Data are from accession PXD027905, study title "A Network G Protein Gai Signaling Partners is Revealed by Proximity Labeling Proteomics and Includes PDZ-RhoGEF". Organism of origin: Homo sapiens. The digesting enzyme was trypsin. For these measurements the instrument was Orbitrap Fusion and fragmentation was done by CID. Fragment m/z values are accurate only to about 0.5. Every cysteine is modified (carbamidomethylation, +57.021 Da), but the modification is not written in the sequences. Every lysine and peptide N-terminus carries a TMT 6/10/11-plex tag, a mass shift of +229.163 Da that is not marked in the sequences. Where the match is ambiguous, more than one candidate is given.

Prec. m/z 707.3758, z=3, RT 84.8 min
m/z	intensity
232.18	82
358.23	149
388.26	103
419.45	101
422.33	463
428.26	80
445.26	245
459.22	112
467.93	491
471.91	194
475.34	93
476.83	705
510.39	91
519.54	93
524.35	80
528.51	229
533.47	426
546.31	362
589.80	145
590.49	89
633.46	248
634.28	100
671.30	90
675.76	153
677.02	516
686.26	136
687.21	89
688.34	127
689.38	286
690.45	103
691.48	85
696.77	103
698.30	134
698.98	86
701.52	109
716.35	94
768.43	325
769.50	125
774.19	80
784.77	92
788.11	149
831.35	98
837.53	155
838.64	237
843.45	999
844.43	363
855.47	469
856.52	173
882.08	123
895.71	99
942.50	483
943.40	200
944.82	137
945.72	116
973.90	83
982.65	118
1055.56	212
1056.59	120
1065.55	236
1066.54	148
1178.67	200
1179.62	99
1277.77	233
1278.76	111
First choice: QSPPESPILVHCSAGVGR
Confidence: 99%
Theoretical neutral mass: 2119.1047 Da
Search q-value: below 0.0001
From protein: Receptor-type tyrosine-protein phosphatase eta (PTPRJ, Q12913)
Species: Homo sapiens
Assigned peaks:
mz,ion
232.18,y(2)
358.23,b(1)
388.26,y(4)
422.33,y(8)++
428.26,b(2)-NH3 or b(6)++
445.26,b(2)
459.22,y(5)
471.91,y(9)++
476.83,b(7)++
524.35,b(3)-H2O
528.51,y(10)++
533.47,b(8)++
546.31,y(6)
589.80,b(9)++
633.46,y(12)++
677.02,y(13)++
688.34,y(7)-H2O
698.98,b(11)-H2O++
701.52,precursor-H2O+++
768.43,b(5)
769.50,b(5) isotope
788.11,b(12)++
831.35,b(13)++
837.53,b(6)-H2O
838.64,y(16)++
843.45,y(8)
844.43,y(8) isotope
855.47,b(6)
856.52,b(6) isotope
882.08,y(17)++
895.71,b(15)++
942.50,y(9)
943.40,y(9) isotope
1055.56,y(10)
1056.59,y(10) isotope
1065.55,b(8)
1066.54,b(8) isotope
1178.67,b(9)
1179.62,b(9) isotope
1277.77,b(10)
1278.76,b(10) isotope